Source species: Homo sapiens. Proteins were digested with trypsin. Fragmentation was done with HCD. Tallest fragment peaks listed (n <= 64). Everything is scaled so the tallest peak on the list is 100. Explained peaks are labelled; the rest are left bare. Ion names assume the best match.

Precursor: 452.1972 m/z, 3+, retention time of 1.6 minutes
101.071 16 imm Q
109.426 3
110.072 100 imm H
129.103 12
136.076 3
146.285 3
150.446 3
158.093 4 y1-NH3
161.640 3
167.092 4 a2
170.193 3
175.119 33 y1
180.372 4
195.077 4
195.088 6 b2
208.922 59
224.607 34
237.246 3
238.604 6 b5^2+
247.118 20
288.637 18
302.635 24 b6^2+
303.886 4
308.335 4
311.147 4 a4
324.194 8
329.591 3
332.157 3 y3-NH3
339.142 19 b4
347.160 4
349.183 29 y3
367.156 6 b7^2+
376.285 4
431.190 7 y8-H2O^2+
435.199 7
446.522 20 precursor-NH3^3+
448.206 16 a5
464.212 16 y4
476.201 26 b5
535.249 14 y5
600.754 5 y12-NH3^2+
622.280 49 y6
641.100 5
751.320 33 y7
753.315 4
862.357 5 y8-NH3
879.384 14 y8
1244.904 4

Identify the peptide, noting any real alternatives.
HGSGHQQ[Deamidated]SADSSR
How sure: 0.99
Other possibilities: none found

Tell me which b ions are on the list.
b2, b4, b5, b6 and b7.

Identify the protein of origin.
Filaggrin (FLG, P20930), residues 384 to 396.